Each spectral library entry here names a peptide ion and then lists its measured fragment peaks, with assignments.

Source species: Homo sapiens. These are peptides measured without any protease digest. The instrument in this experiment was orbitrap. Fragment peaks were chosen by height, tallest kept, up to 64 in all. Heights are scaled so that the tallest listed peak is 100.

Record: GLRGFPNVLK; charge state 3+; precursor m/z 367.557
503.3103: 100.0 a5
129.1026: 30.4 y1-H2O
120.0811: 22.8 Imm-F
531.3054: 20.8 b5
147.1132: 15.3 y1
600.3630: 14.5
130.0867: 11.8 y1-NH3
253.1057: 11.4
260.1978: 11.1 y2
159.0921: 10.3
212.1036: 10.3
311.1723: 10.1 internal-PNV
446.2906: 9.0
231.1576: 8.3
263.1544: 8.2
349.1649: 8.0
266.1508: 7.8
245.1658: 7.6
384.2362: 7.3 b4
253.1414: 7.3
742.3977: 6.7 b7
344.2411: 6.6
271.1446: 6.1
379.2350: 6.0
123.0808: 6.0
553.3348: 5.9 y5-NH3
181.0849: 5.5
473.3091: 5.3 y4
570.3633: 5.2 y5
186.1239: 5.0
123.0418: 5.0
333.1952: 5.0
307.1526: 5.0
293.1369: 4.6
223.0955: 4.6
321.1704: 4.6
327.2165: 4.5 b3
143.1183: 4.3 a2
309.1324: 3.9
259.1234: 3.8
279.1583: 3.8
359.2666: 3.5 y3
151.0760: 3.4
444.2606: 3.4
214.1191: 3.4
349.1979: 3.4
139.0758: 3.3
356.2419: 3.3 a4
279.1215: 3.1
309.1679: 3.1
173.1286: 3.1
169.0866: 3.0
195.1012: 3.0
303.1599: 3.0
331.1545: 2.9
137.0966: 2.6
741.3727: 2.6
237.1115: 2.5
285.6841: 2.4 y5^2
349.1268: 2.4
714.4063: 2.3 a7
625.2818: 2.3
480.2613: 2.3
307.1176: 2.3
ID confidence: very high, 99%

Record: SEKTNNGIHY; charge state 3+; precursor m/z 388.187
129.1027: 100.0
136.0762: 51.9 Imm-Y
370.2078: 48.2
319.1411: 37.4 y2
120.0812: 18.0
147.1133: 14.9
189.0876: 14.8 a2
240.1353: 14.8
130.0867: 14.1
175.1196: 12.1
397.2150: 11.6
126.0554: 8.6
261.2695: 8.4
171.0769: 8.0
1233.6809: 7.9
253.2427: 7.7
255.2620: 7.2
130.1414: 7.0
126.1281: 6.9
129.1320: 6.7
182.0818: 6.6 y1
311.1468: 6.4
618.3497: 6.2
154.0505: 5.9
921.5769: 5.9
360.2005: 5.9
243.1716: 5.7
301.1299: 5.7 y2-H2O
696.3699: 5.6
197.1655: 5.6
523.1642: 5.5
253.1663: 5.4
197.1294: 5.3
331.1745: 5.2
217.0826: 5.2 b2
133.0612: 5.2
793.4219: 5.1
251.1516: 5.1
165.0550: 5.1
181.0615: 5.0
260.1983: 4.8
497.3114: 4.8
204.1352: 4.8
423.1971: 4.7
620.3535: 4.7
305.8423: 4.5
581.3269: 4.5
263.0898: 4.5
489.2437: 4.5 y4
371.2407: 4.4
286.1483: 4.2
818.3773: 4.2 y7
501.3752: 4.0
218.1509: 4.0
897.5040: 4.0
264.0812: 3.7
308.1747: 3.7
586.2597: 3.6 y5-NH3
230.1713: 3.5
628.3394: 3.4
432.2219: 3.3 y3
600.3542: 3.3
352.1953: 3.1
801.3530: 3.1 y7-NH3
ID confidence: very high, 99%